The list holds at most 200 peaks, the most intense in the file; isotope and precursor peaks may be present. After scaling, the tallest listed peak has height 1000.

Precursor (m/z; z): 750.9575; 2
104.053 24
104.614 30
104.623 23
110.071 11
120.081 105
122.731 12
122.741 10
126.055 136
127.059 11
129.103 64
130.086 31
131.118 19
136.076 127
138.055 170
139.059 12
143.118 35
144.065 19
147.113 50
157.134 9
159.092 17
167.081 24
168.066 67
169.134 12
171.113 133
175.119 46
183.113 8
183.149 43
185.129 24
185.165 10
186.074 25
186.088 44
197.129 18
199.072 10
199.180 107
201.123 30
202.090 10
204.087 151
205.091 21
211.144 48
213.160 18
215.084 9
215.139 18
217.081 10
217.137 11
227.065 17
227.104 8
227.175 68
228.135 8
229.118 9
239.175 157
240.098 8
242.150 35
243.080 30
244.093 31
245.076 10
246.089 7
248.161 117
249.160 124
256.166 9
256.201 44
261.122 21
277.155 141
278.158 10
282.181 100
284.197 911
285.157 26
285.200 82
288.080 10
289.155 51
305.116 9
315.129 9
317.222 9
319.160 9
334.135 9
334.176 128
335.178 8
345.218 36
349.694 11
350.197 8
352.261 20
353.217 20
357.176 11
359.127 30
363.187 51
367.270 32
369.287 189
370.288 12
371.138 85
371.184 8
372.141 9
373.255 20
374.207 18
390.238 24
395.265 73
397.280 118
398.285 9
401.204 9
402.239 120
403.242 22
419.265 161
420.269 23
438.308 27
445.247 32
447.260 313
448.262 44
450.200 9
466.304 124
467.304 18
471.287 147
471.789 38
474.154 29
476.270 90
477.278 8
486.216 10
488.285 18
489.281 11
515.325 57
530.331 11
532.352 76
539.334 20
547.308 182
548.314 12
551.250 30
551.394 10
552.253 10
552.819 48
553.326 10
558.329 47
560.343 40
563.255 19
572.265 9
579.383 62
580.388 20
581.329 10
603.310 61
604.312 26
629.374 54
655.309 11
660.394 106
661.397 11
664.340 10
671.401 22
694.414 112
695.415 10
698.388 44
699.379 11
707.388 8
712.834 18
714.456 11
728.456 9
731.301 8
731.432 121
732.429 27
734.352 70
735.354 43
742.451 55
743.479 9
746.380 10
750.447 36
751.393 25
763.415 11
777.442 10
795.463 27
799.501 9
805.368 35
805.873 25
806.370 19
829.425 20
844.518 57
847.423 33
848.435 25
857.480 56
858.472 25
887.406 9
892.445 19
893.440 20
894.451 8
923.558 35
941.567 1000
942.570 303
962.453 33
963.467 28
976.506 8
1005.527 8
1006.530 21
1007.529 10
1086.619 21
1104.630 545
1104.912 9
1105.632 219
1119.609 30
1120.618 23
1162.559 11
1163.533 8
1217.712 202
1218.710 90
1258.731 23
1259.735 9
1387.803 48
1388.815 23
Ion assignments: y9 = 941.567 | b3 = 284.197 | y10 = 1104.630 | internal-GIIY = 447.260 | y9 isotope = 942.570 | y10 isotope = 1105.632 | y11 = 1217.712 | a4 = 369.287 | y5 = 547.308 | y9++ = 471.287 | internal-IY = 277.155 | b2 = 171.113 | Imm-Y = 136.076 | internal-IY-CO = 249.160 | internal-PLAIA = 466.304 | y7 = 731.432 | b4 = 397.280 | y2 = 248.161 | y13++ = 694.414 | internal-II-CO = 199.180 | y6 = 660.394 | internal-PLA = 282.181 | y11 isotope = 1218.710 | y4 = 476.270 | b3 isotope = 285.200 | a5 = 532.352 | internal-PLAI = 395.265 | internal-II = 227.175 | y1-H2O = 129.103 | internal-PLAIAL = 579.383 | y8 = 844.518 | y3 = 363.187 | y1 = 147.113 | y10++ = 552.819 | internal-PL = 211.144 | a3 = 256.201 | internal-GIIY isotope = 448.262 | internal-PL-CO = 183.149 | b5 = 560.343 | y9++ isotope = 471.789 | y9-H2O = 923.558 | a2 = 143.118 | internal-YPLA = 445.247 | y1-NH3 = 130.086 | internal-LD-CO = 201.123 | y7 isotope = 732.429 | internal-LA = 185.129 | internal-IIY = 390.238 | y10-H2O = 1086.619 | internal-YP = 261.122 | internal-PLAIAL isotope = 580.388 | internal-IYP = 374.207 | internal-PLAIA isotope = 467.304 | y5 isotope = 548.314 | a4 isotope = 370.288 | y6 isotope = 661.397 | internal-IY isotope = 278.158 | internal-DT = 217.081 | y10++ isotope = 553.326 | internal-DT-H2O = 199.072 | b4 isotope = 398.285 | internal-LD = 229.118 | internal-LA-CO = 157.134 | internal-AIA = 256.166 | internal-ALDT = 401.204 | y4 isotope = 477.278
Top candidate: IGIIYPLAIALDTK
Certainty: 0.99
Formula: C72H121N15O19 | Calculated mass: 1499.8963 Da | Intensity explained: 65% | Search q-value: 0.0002 | Species: Psylliodes chrysocephalus

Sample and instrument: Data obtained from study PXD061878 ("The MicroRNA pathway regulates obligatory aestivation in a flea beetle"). Species: Psylliodes chrysocephalus. Experimental condition: material: whole body, adult females (pool of 4). Proteolytic enzyme: trypsin. Instrument and fragmentation method: Q Exactive, HCD.